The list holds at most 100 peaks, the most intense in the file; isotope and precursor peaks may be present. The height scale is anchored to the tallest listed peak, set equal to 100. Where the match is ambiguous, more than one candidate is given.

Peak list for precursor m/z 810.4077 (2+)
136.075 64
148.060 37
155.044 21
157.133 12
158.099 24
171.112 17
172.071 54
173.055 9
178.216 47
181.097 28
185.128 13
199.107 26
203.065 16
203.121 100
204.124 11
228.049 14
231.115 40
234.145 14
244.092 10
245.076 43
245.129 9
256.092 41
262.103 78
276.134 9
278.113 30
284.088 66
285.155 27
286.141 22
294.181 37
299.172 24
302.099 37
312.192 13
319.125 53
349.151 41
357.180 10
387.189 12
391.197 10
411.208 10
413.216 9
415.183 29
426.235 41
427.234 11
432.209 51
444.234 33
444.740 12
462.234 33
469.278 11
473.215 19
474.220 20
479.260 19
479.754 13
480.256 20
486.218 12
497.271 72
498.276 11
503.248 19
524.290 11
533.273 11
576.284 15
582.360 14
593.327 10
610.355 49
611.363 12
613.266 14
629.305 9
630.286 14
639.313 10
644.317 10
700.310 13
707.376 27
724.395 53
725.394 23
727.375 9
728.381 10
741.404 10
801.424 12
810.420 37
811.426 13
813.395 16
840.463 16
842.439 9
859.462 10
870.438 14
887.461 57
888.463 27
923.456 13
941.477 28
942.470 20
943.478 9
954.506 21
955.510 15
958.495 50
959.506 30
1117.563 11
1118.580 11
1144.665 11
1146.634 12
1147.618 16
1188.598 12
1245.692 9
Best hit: MVPTINAINYALGNE
Confidence in the match: 99%
Competing matches: none
Modifications: none
Calculated mass: 1618.8025 Da
Precursor error: -1.0 ppm
Share of listed intensity explained: 46%
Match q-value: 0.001
Organism: Homo sapiens
Observed mass: 1618.801 Da
Cleavage: one end was not made by the enzyme
Fragment annotation:
136.075 Y immonium
148.060 y1
203.121 a2
204.124 a2+i
231.115 b2
244.092 y2-18
245.076 y2-17
262.103 y2
285.155 internal LGN
294.181 internal PTI-18
299.172 internal INA
302.099 y3-17
312.192 internal PTI
319.125 y3
349.151 internal NYA
391.197 internal INY
411.208 b4-18
413.216 internal NAIN
415.183 y4-17
426.235 internal PTIN
427.234 internal PTIN+i
432.209 y4
462.234 internal AINY
486.218 y5-17
497.271 internal PTINA
498.276 internal PTINA+i
503.248 y5
524.290 b5-18
610.355 internal PTINAI
611.363 internal PTINAI+i
639.313 b6-17
727.375 b7
840.463 b8
954.506 b9
955.510 b9+i
1117.563 b10
1188.598 b11

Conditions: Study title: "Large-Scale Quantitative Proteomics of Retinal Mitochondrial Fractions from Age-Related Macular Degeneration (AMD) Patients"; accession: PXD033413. The sample was prepared from Homo sapiens. Experimental condition: material: retinal pigment epithelium, organelle-enriched fraction; clinical group: no AMD (Minnesota Grading System stage 1). The proteins were cleaved with trypsin. MS used: Orbitrap Fusion Lumos.